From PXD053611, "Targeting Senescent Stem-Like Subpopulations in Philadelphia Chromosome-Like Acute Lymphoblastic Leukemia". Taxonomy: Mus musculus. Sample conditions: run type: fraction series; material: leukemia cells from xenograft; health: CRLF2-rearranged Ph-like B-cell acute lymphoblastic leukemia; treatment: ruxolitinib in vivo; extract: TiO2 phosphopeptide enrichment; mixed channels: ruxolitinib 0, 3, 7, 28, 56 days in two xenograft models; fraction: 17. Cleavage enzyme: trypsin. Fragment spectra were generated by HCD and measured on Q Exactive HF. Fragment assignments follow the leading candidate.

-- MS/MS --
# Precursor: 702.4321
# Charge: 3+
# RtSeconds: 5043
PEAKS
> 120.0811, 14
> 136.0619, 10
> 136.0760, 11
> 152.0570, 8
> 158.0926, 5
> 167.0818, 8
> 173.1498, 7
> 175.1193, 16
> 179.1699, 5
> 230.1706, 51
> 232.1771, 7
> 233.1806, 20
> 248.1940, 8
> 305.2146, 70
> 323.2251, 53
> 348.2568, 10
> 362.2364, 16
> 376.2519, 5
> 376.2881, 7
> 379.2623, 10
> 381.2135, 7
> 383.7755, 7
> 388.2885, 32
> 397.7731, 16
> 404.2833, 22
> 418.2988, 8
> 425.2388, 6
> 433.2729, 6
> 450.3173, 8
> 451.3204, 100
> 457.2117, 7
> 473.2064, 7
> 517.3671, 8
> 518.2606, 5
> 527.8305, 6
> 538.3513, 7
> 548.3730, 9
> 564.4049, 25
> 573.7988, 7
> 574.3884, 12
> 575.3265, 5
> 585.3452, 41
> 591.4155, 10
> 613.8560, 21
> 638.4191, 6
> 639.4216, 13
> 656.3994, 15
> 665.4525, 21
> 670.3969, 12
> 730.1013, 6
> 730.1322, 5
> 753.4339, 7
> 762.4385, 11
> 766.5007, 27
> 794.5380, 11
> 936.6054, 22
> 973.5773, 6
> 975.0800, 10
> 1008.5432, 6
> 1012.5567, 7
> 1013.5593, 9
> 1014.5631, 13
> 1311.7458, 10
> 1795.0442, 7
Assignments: y(1) (451.3204), y(2) (564.4049), y(3) (665.4525), y(4) (766.5007), y(6) (936.6054), y(9) (1311.7458), b(1) (362.2364), b(2) (794.5380), b(2) 2+ (397.7731), b(4) 2+ (527.8305), b(5) 2+ (585.3452), b(6) 2+ (613.8560), b(7) 2+ (670.3969), b(9)-H2O 2+ (762.4385), imm Y (136.0760), intact tag (305.2146)
Top hit: (+304.21)-GK(+304.21)PYDGITTIK(+304.21) (0.99)
PTMs: a TMTpro tag on the N-terminus, a TMTpro tag on K2 and a TMTpro tag on K11; Chemical formula: C78[13C]21H164N16[15N]6O26; Calculated monoisotopic mass: 2104.2714 Da; Bond coverage: 9 of 10; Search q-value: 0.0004; Species: Mus musculus; Observed mass: 2104.274 Da; Stretches of unproven order: P3-Y4